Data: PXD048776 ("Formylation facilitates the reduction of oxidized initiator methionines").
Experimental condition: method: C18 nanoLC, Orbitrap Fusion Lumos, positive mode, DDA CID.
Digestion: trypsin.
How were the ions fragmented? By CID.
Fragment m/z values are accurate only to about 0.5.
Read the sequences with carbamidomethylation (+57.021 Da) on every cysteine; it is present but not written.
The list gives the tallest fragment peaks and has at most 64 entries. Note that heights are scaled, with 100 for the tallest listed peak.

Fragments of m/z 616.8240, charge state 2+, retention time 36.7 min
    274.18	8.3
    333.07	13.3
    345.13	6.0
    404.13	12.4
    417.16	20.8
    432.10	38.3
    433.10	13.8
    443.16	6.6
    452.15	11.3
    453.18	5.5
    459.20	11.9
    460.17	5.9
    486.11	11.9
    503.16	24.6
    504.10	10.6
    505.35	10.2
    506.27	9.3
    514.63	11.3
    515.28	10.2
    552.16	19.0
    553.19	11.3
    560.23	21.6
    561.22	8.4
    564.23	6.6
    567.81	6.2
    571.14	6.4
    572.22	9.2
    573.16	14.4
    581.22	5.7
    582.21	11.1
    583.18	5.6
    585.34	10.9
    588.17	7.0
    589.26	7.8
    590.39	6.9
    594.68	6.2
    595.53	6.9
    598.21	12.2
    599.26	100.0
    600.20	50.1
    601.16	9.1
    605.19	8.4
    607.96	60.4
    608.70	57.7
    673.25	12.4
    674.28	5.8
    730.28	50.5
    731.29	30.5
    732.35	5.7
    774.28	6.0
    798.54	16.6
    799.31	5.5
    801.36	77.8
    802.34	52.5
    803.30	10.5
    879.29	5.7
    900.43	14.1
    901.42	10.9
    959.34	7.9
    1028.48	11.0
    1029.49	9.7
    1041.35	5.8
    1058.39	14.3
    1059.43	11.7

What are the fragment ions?
274.18 y(2) +VR, 345.13 y(3) +A, 459.20 y(4) +N, 560.23 y(5) +T, 730.28 y(7) +LG, 801.36 y(8) +A, 900.43 y(9) +V, 1028.48 y(10) +Q, 514.63 y(10)^2+, 333.07 b(3) +GM[+15.9949]Q, 432.10 b(4) +V, 503.16 b(5) +A, 673.25 b(7) +LG, 774.28 b(8) +T, 959.34 b(10) +NA, 1058.39 b(11) +V, 486.11 b(5)-NH3, 598.21 b(6)-H2O, 1041.35 b(11)-NH3, 404.13 a(4), 607.96 p-H2O^2+, 608.70 p-NH3^2+, 433.10 b(4) isotope, 504.10 b(5) isotope, 561.22 y(5) isotope, 674.28 b(7) isotope, 731.29 y(7) isotope, 1059.43 b(11) isotope

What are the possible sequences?
GM[+15.9949]QVALGTNAVR, probability 99%